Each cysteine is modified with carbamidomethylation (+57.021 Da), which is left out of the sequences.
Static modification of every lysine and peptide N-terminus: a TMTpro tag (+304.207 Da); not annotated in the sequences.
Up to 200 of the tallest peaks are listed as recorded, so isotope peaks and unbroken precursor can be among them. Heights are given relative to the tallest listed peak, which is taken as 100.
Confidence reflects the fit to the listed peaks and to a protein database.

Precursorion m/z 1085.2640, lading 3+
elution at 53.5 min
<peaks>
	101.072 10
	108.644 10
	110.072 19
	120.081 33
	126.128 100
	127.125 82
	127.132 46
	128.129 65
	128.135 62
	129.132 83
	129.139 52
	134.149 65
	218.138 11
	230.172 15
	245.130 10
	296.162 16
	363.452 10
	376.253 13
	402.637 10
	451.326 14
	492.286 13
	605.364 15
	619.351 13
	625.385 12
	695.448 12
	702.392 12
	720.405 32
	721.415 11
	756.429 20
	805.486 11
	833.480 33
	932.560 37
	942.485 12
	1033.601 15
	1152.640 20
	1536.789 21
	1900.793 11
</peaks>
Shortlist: {"AGWTIVTPPTPVIPDDHPLWMSSK": "90%"}
Modified residues: only the fixed ones; Share of listed intensity explained: 84%; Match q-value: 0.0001; Protein match: Glycine amidinotransferase, mitochondrial (Gatm, Q9D964); Taxon: Mus musculus; Residues the ladder does not order: G2-W3, P8-H17, P18-W20
Fragment assignments: 126.128 tag reporter; 129.132 tag reporter; 127.125 tag reporter; 128.129 tag reporter; 134.149 tag reporter; 128.135 tag reporter; 129.139 tag reporter; 127.132 tag reporter; 932.560 b6; 833.480 b5; 720.405 b4; 1152.640 y7; 756.429 y4; 110.072 Imm-H; 296.162 internal TPP; 1033.601 b7; 605.364 internal PPTPVI; 451.326 y1; 492.286 internal PPTPV; 619.351 b3; 376.253 b1; 702.392 b4-H2O; 625.385 y3; 721.415 b4 iso1; 805.486 a5

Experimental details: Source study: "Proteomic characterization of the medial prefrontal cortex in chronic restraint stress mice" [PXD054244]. Sample from Mus musculus. Experimental condition: material: medial prefrontal cortex. The proteins were cleaved with trypsin. Run on Orbitrap Fusion Lumos.